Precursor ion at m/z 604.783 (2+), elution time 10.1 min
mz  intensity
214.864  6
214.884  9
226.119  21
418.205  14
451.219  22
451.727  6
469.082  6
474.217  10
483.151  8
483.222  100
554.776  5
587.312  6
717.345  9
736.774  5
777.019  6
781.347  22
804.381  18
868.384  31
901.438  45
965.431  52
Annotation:
ion	m/z
b3-H2O	226.119
y8-CH4SO^2	451.219
y8-H2O^2	474.217
y8^2	483.222
y6	781.347
y7-CH4SO	804.381
y7	868.384
y8-CH4SO	901.438
y8	965.431
Match: GSVPSGSK(+72.02)M(+15.99)DR
Reliability: 35%

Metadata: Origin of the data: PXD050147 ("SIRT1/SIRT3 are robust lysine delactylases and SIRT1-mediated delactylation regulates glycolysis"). The biological material was derived from Homo sapiens. Sample details: strain: HepG2; material: cells; health: hepatoblastoma; genotype: SIRT1 knockout; extract: lysine lactylation peptide enrichment (pan anti-Kla). Digestion protease: trypsin. The fragmentation method was HCD, and the measurements were made on Q Exactive HF.